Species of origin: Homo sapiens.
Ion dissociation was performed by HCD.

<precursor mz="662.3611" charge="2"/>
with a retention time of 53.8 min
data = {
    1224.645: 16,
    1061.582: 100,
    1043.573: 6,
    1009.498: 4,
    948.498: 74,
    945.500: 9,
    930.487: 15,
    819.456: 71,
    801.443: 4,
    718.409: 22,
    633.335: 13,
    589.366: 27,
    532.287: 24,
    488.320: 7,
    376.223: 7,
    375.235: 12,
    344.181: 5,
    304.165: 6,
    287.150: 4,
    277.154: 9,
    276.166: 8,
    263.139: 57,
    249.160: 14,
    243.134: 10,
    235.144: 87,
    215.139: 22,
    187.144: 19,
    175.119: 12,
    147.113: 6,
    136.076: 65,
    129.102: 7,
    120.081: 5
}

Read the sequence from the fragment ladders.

Taking the precursor at m/z 662.3611 with its charge of 2+, we get a neutral mass of 1322.708 Da.

y ions read from the C-terminal end; the starting point is water plus a proton (19.018):
y1 175.119: +156.101 = R
y2 276.166: +101.047 = T
y3 375.235: +99.069 = V
y4 488.320: +113.085 = L/I
y5 589.366: +101.046 = T
y6 718.409: +129.043 = E
y7 819.456: +101.047 = T
y8 948.498: +129.042 = E
y9 1061.582: +113.084 = L/I
y10 1224.645: +163.063 = Y
Intact peptide (MH+) less the final y ion: 99.07 = V

Starting from a proton (1.007), the b series reads from the N-terminus:
b2 263.139: +262.132 = a gap that may be V + Y (this step gives no order)
b3 376.223: +113.084 = L/I

For the matched peptide, VYLETETLVTR, the calculated mass is 1322.708 Da. The masses do not tell L from I, so that choice is not read from the ladders.

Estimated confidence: high, 99%
Labelled peaks:
* 1061.582 = y9
* 235.144 = a2
* 948.498 = y8
* 819.456 = y7
* 136.076 = Y immonium
* 263.139 = b2
* 589.366 = y5
* 215.139 = internal TL
* 718.409 = y6
* 187.144 = internal TL-CO
* 1224.645 = y10
* 930.487 = y8-H2O
* 249.160 = internal YL-CO
* 375.235 = y3
* 175.119 = y1
* 243.134 = internal LE
* 277.154 = internal YL
* 276.166 = y2
* 376.223 = b3
* 488.320 = y4
* 1043.573 = y9-H2O
* 344.181 = internal LET
* 801.443 = y7-H2O